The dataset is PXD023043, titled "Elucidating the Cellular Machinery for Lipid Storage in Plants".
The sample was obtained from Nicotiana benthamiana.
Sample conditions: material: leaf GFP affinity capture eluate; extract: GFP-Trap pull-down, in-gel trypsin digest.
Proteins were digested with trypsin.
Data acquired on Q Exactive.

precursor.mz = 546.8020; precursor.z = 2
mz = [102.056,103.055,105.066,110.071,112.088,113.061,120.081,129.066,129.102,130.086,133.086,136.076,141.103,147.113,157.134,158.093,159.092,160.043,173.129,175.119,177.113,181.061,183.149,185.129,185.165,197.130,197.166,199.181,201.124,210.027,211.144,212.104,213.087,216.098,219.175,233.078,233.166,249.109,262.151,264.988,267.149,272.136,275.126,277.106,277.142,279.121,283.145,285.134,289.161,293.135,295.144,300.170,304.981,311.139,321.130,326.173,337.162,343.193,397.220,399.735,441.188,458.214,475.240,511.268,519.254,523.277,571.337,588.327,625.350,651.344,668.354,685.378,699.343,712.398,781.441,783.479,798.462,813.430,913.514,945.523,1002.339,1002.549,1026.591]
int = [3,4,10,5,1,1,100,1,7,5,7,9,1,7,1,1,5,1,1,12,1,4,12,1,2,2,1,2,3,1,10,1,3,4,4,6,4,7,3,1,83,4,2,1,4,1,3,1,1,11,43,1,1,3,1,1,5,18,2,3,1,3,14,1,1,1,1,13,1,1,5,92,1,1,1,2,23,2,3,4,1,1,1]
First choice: FFLPLWNR [high, 99%]
Calculated mass: 1091.5916 Da | Error: -2.0 ppm | Matched intensity: 73% | Cleavages seen: 7 of 7 | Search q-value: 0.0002 | Order taken from the database: none
Annotation:
175.119  y1
289.161  y2
475.240  y3
588.327  y4
685.378  y5
343.193  y5 2+
798.462  y6
399.735  y6 2+
945.523  y7
295.144  b2
158.093  y1-NH3
272.136  y2-NH3
458.214  y3-NH3
668.354  y5-NH3
781.441  y6-NH3
267.149  a2
183.149  int(LP-CO)
211.144  int(LP)
300.170  int(LW)
511.268  int(PLWN)
112.088  immonium R-NH3
120.081  immonium F
159.092  immonium W